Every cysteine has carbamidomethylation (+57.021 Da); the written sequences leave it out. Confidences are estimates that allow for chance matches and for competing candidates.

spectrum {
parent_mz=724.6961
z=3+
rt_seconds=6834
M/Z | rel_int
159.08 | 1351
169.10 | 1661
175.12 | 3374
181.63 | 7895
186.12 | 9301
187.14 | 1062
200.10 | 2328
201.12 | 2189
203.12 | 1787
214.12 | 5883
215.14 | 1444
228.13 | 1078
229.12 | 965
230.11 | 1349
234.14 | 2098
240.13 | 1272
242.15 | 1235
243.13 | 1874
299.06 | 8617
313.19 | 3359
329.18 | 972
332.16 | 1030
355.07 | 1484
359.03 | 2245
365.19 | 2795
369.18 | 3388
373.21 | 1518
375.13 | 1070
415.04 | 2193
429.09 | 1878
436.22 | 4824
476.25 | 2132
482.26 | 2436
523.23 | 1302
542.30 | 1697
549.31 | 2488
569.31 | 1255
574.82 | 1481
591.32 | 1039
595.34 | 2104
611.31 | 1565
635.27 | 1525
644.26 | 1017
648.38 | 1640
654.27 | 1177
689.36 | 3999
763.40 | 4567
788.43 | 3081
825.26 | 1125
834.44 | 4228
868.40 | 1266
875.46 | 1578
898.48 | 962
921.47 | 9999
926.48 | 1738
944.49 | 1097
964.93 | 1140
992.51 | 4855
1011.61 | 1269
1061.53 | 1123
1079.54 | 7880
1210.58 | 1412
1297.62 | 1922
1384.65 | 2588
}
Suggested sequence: NVVTQFVSSMSASADVLAMSK
How sure: firm
Modifications: none
Calculated mass: 2171.0602 Da
Intensity explained: 56%
Backbone bonds with an ion: 17 of 20
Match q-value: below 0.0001
Organism: Cricetulus griseus
Stretches of unproven order: N1-V2, T4-Q5, S20-K21
Assigned peaks:
- SA internal, 159.08
- a2, 186.12
- VT internal, 201.12
- b2, 214.12
- TQ internal, 230.11
- y2, 234.14
- b3, 313.19
- VTQ internal, 329.18
- y3, 365.19
- y4, 436.22
- VTQF internal, 476.25
- b5, 542.30
- y5, 549.31
- y6, 648.38
- b6, 689.36
- y7, 763.40
- b7, 788.43
- y8, 834.44
- b8, 875.46
- y9, 921.47
- b9-H2O, 944.49
- y10, 992.51
- y11-H2O, 1061.53
- y11, 1079.54
- y12, 1210.58
- y13, 1297.62
- y14, 1384.65

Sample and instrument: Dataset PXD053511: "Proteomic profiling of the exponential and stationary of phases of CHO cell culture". The biological source of the sample is Cricetulus griseus. Sample conditions: strain: CHO-K1GS (non-antibody producing); material: cell pellet; medium: CD FortiCHO with 4 mM L-glutamine; treatment: cycloheximide before harvest; dose: 100 µg/ml for 5 min; time: 96 h (exponential phase). Digestion protease: trypsin. Mass spectrometer Orbitrap Eclipse, fragmentation HCD.